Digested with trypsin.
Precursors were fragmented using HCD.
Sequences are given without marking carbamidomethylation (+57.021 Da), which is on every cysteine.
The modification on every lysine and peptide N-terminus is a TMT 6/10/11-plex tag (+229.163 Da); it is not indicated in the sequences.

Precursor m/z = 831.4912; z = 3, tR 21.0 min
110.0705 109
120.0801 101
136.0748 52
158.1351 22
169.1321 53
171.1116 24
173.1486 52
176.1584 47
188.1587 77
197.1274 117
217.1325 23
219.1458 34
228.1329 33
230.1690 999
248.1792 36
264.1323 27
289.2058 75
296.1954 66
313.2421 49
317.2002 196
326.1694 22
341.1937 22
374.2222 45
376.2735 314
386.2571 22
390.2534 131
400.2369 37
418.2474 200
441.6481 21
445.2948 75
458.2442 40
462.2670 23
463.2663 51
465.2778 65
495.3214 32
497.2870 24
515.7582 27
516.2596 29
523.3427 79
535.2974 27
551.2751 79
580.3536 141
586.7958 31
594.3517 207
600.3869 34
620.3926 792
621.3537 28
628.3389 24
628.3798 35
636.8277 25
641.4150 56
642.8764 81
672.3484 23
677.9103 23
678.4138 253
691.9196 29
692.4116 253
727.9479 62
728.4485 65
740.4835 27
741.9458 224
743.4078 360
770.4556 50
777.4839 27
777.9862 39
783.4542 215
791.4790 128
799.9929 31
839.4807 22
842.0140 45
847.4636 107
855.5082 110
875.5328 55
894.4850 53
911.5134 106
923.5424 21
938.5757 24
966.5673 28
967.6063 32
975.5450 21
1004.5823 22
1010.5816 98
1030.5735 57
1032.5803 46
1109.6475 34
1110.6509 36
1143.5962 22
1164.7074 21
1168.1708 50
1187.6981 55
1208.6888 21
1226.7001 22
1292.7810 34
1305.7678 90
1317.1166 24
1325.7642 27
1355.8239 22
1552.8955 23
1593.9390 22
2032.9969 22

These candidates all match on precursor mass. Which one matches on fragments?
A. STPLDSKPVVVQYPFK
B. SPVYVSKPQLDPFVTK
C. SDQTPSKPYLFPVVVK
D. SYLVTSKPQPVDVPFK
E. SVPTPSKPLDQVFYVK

Answer: A
A count of matched b and y ions gives 20 for A, 2 for B, 2 for C, 5 for D and 2 for E.

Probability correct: 0.99
Assignments: 376.2735 y1 +K, 523.3427 y2 +F, 620.3926 y3 +P, 783.4542 y4 +Y, 911.5134 y5 +Q, 1010.5816 y6 +V, 1109.6475 y7 +V, 1305.7678 y9 +PV, 875.5328 y11^2 +SK, 317.2002 b1 +S, 418.2474 b2 +T, 628.3798 b4 +PL, 743.4078 b5 +D, 1187.6981 b7 +SK, 594.3517 b7^2, 642.8764 b8^2 +P, 692.4116 b9^2 +V, 741.9458 b10^2 +V, 791.4790 b11^2 +V, 855.5082 b12^2 +Q, 894.4850 y5-NH3, 400.2369 b2-H2O, 497.2870 b3-H2O, 289.2058 a1, 390.2534 a2, 600.3869 a4, 169.1321 PV-CO internal, 197.1274 PV internal, 228.1329 VQ internal, 296.1954 PVV internal, 326.1694 PLD internal, 445.2948 SK internal, 641.4150 SKPV internal, 770.4556 PLDSK internal, 120.0801 immonium F, 136.0748 immonium Y, 230.1690 tag ion, 1110.6509 y7 M+1